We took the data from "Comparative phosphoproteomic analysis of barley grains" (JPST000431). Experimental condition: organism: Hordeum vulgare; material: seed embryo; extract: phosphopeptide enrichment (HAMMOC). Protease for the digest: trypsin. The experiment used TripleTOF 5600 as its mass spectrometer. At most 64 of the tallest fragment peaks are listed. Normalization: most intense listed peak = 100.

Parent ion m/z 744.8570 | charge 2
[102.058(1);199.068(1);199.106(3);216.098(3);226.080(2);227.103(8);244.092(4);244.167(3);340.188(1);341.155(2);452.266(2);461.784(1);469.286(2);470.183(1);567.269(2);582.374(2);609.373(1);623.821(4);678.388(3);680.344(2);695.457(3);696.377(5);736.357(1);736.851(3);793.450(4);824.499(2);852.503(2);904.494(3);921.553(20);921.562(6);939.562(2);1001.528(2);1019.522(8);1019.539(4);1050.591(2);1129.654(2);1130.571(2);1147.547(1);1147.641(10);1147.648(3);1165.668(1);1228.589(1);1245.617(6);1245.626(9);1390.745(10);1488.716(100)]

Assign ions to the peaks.
244.167 y(2) | 567.269 y(4) | 680.344 y(5) | 1019.522 y(8) | 1245.626 y(10) | 244.092 b(2) | 470.183 b(4) | 469.286 y(4)-H3PO4 | 582.374 y(5)-H3PO4 | 695.457 y(6)-H3PO4 | 824.499 y(7)-H3PO4 | 921.553 y(8)-H3PO4 | 1001.528 y(8)-H2O | 1050.591 y(9)-H3PO4 | 1130.571 y(9)-H2O | 1147.648 y(10)-H3PO4 | 1228.589 y(10)-NH3 | 226.080 b(2)-H2O | 216.098 a(2) | 736.357 precursor-NH3 2+ | 340.188 int. PEI | 609.373 int. PEIIR

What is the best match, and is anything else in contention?
NEPEPEIIRS[Phospho]PK
ID confidence: 99%
Alternatives: none close

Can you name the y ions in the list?
y2, y4, y5, y8 and y10.